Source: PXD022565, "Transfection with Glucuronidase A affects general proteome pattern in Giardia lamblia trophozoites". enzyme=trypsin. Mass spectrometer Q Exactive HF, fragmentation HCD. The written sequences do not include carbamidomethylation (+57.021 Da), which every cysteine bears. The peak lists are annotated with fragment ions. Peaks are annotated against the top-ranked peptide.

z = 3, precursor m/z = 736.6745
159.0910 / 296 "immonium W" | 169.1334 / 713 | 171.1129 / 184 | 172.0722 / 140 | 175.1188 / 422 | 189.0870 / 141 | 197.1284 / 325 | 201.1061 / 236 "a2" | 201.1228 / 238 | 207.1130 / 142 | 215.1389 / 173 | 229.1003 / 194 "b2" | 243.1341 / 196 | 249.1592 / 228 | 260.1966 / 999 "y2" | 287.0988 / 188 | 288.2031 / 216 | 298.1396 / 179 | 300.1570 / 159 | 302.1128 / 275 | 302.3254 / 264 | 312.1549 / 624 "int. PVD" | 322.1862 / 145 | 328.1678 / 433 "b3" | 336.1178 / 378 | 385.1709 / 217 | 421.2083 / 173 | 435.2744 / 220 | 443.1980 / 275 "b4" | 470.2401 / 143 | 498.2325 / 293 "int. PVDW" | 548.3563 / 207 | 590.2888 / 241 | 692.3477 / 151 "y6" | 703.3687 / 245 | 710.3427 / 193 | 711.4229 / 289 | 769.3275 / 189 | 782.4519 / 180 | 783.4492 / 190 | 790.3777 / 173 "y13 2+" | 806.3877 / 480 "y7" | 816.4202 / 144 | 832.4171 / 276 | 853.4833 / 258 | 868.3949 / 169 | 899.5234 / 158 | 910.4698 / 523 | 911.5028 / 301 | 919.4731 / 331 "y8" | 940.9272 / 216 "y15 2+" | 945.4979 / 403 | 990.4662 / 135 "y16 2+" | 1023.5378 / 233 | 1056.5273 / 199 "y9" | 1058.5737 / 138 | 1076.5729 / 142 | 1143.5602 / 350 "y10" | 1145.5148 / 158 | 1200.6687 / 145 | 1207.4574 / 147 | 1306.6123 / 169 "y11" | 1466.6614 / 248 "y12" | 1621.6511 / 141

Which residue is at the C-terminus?
K, that is, lysine.

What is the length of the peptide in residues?
Its length is 18 residues.

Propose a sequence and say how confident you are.
- MPVDWICYSHINTESDIK [99%]